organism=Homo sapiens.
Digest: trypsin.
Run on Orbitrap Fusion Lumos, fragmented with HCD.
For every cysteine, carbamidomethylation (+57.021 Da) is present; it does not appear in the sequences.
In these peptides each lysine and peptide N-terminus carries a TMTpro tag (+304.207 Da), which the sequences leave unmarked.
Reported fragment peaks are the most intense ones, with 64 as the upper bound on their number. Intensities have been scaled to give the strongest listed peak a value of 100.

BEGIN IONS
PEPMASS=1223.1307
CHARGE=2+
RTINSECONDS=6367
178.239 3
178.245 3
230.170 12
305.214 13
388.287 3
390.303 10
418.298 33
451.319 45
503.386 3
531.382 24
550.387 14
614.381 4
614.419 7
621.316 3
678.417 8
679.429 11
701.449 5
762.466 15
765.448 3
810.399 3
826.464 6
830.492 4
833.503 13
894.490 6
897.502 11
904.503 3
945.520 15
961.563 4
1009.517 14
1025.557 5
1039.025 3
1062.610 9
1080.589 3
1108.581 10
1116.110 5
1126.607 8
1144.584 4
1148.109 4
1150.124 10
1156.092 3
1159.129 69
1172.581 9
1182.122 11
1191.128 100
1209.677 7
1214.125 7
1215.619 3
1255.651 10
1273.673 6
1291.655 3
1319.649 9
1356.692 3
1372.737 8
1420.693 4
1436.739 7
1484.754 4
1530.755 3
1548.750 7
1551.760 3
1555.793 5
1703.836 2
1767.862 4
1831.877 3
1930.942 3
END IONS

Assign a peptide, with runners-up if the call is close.
LLM(ox)SEDYFTQAM(ox)EVK
Reliability: almost certain

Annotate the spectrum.
305.21 (tag ion) | 390.30 (a1) | 418.30 (b1) | 451.32 (y1) | 503.39 (a2) | 531.38 (b2) | 550.39 (y2) | 614.42 (b3-CH4SO) | 678.42 (b3) | 679.43 (y3) | 701.45 (b4-CH4SO) | 762.47 (y4-CH4SO) | 765.45 (b4) | 826.46 (y4) | 830.49 (b5-CH4SO) | 833.50 (y5-CH4SO) | 894.49 (b5) | 897.50 (y5) | 945.52 (b6-CH4SO) | 961.56 (y6-CH4SO) | 1009.52 (b6) | 1025.56 (y6) | 1062.61 (y7-CH4SO) | 1108.58 (b7-CH4SO) | 1126.61 (y7) | 1144.58 (a7) | 1172.58 (b7) | 1191.13 (p-CH4SO²⁺) | 1209.68 (y8-CH4SO) | 1214.13 (p-H2O²⁺) | 1255.65 (b8-CH4SO) | 1273.67 (y8) | 1291.66 (a8) | 1319.65 (b8) | 1356.69 (b9-CH4SO) | 1372.74 (y9-CH4SO) | 1420.69 (b9) | 1436.74 (y9) | 1484.75 (b10-CH4SO) | 1530.76 (b10-H2O) | 1548.75 (b10) | 1551.76 (y10) | 1555.79 (b11-CH4SO) | 1703.84 (y12-CH4SO) | 1831.88 (b13-CH4SO) | 1930.94 (b14-CH4SO)

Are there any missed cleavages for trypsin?
Zero.

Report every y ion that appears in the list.
y1, y2, y3, y4, y5, y6, y7, y8, y9 and y10.

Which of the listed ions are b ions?
b1, b2, b3, b4, b5, b6, b7, b8, b9 and b10.